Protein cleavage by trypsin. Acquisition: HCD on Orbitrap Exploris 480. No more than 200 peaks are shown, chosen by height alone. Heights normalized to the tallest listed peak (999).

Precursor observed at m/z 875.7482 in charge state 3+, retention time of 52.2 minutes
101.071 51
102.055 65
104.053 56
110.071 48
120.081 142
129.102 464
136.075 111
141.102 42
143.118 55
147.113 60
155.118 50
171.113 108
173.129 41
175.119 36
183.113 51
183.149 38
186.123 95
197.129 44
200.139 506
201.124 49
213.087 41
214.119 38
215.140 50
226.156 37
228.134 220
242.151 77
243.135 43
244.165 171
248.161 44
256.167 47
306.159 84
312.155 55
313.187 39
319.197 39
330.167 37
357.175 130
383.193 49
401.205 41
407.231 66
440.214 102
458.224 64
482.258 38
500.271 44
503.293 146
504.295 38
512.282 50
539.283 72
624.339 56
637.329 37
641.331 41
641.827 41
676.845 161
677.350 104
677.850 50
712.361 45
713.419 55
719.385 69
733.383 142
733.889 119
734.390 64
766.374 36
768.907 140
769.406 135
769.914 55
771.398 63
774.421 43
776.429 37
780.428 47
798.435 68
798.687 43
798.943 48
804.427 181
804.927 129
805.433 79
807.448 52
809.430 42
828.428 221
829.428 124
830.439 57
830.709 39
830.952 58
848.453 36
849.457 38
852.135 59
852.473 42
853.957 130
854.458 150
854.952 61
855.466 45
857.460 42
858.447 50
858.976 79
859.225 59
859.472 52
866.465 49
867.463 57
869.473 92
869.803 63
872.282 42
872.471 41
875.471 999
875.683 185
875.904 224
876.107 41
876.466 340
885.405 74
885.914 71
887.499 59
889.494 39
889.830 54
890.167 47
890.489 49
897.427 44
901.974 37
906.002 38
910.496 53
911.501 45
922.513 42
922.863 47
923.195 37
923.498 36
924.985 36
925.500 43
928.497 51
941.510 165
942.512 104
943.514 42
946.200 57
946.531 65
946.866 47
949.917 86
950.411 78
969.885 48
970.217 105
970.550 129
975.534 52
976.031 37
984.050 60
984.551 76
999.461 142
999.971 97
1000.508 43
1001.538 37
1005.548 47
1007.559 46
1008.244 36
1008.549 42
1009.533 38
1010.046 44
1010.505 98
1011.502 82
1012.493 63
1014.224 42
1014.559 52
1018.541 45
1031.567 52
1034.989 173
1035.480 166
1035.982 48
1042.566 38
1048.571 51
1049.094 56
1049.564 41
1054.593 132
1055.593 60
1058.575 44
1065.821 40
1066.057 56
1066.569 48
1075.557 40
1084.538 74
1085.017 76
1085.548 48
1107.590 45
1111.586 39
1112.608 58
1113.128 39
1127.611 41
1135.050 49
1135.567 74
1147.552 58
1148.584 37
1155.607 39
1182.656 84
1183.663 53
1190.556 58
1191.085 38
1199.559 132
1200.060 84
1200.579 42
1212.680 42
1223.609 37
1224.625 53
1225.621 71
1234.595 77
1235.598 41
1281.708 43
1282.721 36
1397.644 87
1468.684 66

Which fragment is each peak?
200.14 a_2, 129.10 y_1-H2O, 228.13 b_2, 1034.99 y_18^2+, 244.17 y_2, 999.46 y_17^2+, 1199.56 y_21^2+, 357.18 b_3, 136.08 imm. Y, 440.21 b_4-H2O, 1010.51 y_8, 999.97 y_17^2+ M+1, 1397.64 y_11, 949.92 y_16^2+, 1200.06 y_21^2+ M+1, 1011.50 y_8 M+1, 950.41 y_16^2+ M+1, 1234.60 y_10, 885.41 y_15^2+, 539.28 b_5-H2O, 885.91 y_15^2+ M+1, 407.23 y_3, 1468.68 y_12, 102.06 imm. E, 458.22 b_4, 147.11 y_1, 1190.56 y_21-H2O^2+, 1147.55 y_9, 104.05 imm. M, 312.16 internal ETV-H2O, 1135.05 y_20^2+, 110.07 imm. H, 1235.60 y_10 M+1, 401.21 internal ETVA, 226.16 y_2-H2O, 330.17 internal ETV, 637.33 y_5, 766.37 y_6

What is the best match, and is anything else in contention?
NIETVAVETAEAYSHIMETEYPK
Assignment confidence: high
Close rivals: none

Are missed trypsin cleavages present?
No missed cleavages.

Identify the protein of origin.
YbjN domain-containing protein (Amuc_1940, B2UNN7), residues 129 to 151.